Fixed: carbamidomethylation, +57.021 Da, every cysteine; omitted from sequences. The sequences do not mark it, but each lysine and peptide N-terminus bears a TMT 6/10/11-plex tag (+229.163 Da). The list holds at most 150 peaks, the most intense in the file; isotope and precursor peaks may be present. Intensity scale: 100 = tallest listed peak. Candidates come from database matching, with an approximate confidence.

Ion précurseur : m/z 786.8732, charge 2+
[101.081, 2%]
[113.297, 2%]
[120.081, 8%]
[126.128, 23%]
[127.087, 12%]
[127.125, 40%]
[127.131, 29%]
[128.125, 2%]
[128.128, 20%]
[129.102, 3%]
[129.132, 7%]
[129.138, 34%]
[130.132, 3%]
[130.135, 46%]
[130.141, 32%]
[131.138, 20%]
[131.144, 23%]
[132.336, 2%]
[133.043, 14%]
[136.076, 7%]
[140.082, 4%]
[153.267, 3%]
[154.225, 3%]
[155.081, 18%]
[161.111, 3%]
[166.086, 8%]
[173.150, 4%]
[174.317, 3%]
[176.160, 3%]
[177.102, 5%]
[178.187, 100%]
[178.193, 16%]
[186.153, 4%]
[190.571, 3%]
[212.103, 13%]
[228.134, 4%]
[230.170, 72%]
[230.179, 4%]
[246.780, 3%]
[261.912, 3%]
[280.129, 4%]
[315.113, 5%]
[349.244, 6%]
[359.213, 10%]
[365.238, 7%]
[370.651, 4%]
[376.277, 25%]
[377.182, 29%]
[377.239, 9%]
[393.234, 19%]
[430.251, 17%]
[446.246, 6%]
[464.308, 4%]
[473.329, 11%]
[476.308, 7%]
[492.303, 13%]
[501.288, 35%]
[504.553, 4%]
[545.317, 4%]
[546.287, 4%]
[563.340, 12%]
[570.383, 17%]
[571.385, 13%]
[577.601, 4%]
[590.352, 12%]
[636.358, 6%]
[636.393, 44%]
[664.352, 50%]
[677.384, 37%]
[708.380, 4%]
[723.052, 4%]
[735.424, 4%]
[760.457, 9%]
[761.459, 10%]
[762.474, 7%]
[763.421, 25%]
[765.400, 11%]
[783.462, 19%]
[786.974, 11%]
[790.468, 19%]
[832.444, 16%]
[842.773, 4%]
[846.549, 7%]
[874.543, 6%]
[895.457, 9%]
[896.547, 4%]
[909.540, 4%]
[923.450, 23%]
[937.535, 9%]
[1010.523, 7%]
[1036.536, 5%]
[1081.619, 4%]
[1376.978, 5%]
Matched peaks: y1 +F (166.086), y3 +GG (280.129), y4 +P (377.182), b1 +E (359.213), b2 +A (430.251), b3 +A (501.288), b4 +Y (664.352), b5 +V (763.421), b6 +C (923.450), b7 +L (1036.536), a4 (636.358), a5 (735.424), a6 (895.457), internal PGG (212.103), internal CPG (315.113), imm F (120.081), imm C(cam) (133.043), imm Y (136.076), cleaved tag (230.170), tag reporter (126.128), tag reporter (127.125), tag reporter (127.131), tag reporter (128.125), tag reporter (128.128), tag reporter (129.132), tag reporter (129.138), tag reporter (130.132), tag reporter (130.135), tag reporter (130.141), tag reporter (131.138), tag reporter (131.144)
Top candidate: EAAYVCLCPGGF - very strong
Chemical formula: C67[13C]4H106N15[15N]O20S2
Calculated mass: 1571.7315 Da
Precursor error: +0.2 ppm
Measured neutral mass: 1571.732 Da
Specificity: one end was not made by the enzyme
Residues whose order the peaks leave open: none

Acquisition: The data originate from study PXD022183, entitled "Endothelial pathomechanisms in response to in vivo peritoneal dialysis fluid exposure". The sample under study is from Homo sapiens. For digestion, trypsin was used. The instrument in this experiment was Q Exactive; ions were fragmented by HCD.